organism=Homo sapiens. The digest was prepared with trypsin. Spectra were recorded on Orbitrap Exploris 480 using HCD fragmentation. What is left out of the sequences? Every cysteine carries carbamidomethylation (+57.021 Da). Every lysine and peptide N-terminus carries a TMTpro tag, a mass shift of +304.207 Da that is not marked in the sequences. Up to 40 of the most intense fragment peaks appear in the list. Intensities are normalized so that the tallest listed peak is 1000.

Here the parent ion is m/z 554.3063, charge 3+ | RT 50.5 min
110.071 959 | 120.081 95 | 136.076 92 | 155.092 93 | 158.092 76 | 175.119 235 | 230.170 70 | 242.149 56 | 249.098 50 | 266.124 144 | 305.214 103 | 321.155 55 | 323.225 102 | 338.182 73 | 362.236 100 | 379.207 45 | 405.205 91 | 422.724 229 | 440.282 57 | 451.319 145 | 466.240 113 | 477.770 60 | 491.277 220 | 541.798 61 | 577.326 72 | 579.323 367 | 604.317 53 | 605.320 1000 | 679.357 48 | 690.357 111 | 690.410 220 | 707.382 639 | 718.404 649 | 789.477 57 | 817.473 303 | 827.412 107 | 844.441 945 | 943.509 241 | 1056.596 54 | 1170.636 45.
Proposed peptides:
* GENLVHQIQYR [almost certain]
Modified residues: only the fixed ones
Error: -2.8 ppm
Protein match: Scavenger receptor cysteine-rich type 1 protein M130 (CD163, Q86VB7)
Protein's organism: Homo sapiens
Precursor neutral mass: 1659.897 Da
Stretches of unproven order: none
Ion assignments: {"imm H": 110.071, "imm Y": 136.076, "y(1)-NH3": 158.092, "y(1)": 175.119, "int. QI": 242.149, "int. HQ": 266.124, "whole tag": 305.214, "y(2)-NH3": 321.155, "y(2)": 338.182, "b(1)": 362.236, "int. HQI": 379.207, "y(6)(2+)": 422.724, "y(3)": 466.240, "b(6)(2+)": 477.770, "b(2)": 491.277, "b(7)(2+)": 541.798, "a(3)": 577.326, "y(4)": 579.323, "b(3)": 605.320, "y(5)-NH3": 690.357, "a(4)": 690.410, "y(5)": 707.382, "b(4)": 718.404, "a(5)": 789.477, "b(5)": 817.473, "y(6)-NH3": 827.412, "y(6)": 844.441, "y(7)": 943.509, "y(8)": 1056.596, "y(9)": 1170.636}